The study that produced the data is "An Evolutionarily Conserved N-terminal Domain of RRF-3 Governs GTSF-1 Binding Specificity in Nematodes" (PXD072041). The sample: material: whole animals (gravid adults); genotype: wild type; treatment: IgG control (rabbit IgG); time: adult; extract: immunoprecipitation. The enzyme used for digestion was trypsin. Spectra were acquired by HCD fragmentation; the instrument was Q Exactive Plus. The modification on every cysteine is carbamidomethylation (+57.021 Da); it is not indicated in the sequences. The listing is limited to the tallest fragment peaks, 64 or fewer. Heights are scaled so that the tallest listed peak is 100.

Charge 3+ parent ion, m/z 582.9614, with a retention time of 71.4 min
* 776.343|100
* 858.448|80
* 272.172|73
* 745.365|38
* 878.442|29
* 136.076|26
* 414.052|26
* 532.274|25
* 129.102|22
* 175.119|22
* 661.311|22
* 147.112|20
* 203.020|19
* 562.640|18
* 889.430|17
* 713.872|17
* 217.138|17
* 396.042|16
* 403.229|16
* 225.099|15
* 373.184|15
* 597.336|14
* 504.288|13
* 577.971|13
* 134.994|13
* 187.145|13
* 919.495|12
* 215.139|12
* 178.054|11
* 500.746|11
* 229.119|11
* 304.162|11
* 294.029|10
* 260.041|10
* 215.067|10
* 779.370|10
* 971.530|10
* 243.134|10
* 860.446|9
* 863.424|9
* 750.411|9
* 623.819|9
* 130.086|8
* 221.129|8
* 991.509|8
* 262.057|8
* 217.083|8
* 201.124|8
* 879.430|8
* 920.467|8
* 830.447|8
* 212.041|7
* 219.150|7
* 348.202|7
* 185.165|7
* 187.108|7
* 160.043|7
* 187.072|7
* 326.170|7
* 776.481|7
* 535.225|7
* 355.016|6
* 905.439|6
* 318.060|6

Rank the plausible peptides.
LPHPNADLIDEEVER
Probability: 99%

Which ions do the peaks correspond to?
y1	175.119
y2	304.162
b3	348.202
b7 2+	373.184
y3	403.229
y4	532.274
y5	661.311
b7	745.365
y6	776.343
a8	830.447
b8	858.448
y7	889.430
b9	971.530

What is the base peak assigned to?
At m/z 776.343: y6, corresponding to the last 6 residues (DEEVER), charge 1+.

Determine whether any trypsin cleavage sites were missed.
None were missed.

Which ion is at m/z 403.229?
m/z 403.229 = y3; the last 3 residues (VER), charge 1+.